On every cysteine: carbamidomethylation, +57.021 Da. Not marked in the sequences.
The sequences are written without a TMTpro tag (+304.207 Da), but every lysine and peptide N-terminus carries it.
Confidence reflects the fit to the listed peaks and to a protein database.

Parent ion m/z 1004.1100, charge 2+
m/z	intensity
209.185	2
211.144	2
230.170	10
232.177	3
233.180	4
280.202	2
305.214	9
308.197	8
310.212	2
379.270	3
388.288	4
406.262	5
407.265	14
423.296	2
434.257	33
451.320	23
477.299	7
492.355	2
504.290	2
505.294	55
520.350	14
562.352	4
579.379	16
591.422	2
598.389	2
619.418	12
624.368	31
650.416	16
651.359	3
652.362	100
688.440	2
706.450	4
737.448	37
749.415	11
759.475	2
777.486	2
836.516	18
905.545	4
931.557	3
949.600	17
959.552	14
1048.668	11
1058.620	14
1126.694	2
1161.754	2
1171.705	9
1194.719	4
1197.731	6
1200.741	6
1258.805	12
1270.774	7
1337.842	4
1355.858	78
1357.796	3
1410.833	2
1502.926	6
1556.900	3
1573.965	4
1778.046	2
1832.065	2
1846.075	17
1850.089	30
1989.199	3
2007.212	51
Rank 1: EAFPPIVLVSAQK
Est. probability: 99%
Modified residues: only the fixed ones; Molecular formula: C82[13C]14H157N17[15N]4O24; Theoretical neutral mass: 2006.2061 Da; Error: -0.3 ppm; Intensity explained: 84%; Bond coverage: 12 of 12; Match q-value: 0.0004; Species: Python bivittatus; Observed mass: 2006.205 Da
Assignments: 451.32 is y1+ | 579.38 is y2+ | 650.42 is y3+ | 737.45 is y4+ | 836.52 is y5+ | 949.60 is y6+ | 1048.67 is y7+ | 1161.75 is y8+ | 1258.81 is y9+ | 1355.86 is y10+ | 1502.93 is y11+ | 1573.97 is y12+ | 434.26 is b1+ | 505.29 is b2+ | 652.36 is b3+ | 749.42 is b4+ | 959.55 is b6+ | 1058.62 is b7+ | 1171.71 is b8+ | 1270.77 is b9+ | 1357.80 is b10+ | 1556.90 is b12+ | 562.35 is y2-NH3+ | 1337.84 is y10-H2O+ | 1410.83 is b11-H2O+ | 406.26 is a1+ | 477.30 is a2+ | 624.37 is a3+ | 931.56 is a6+ | 2007.21 is p+ | 211.14 is PI internal | 308.20 is PPI internal | 310.21 is PIV internal | 407.27 is PPIV internal | 423.30 is PIVL internal | 520.35 is PPIVL internal | 619.42 is PPIVLV internal | 305.21 is intact tag

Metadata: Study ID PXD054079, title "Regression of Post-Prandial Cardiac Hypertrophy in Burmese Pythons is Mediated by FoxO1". Sample organism: Python bivittatus. Sample conditions: material: heart ventricle tissue; mixed: pooled feeding timepoints (TMT multiplex). Digestion of the proteins employed trypsin. The measurements were made on Q Exactive HF-X. Note that fragments of known charge are reported as if singly charged.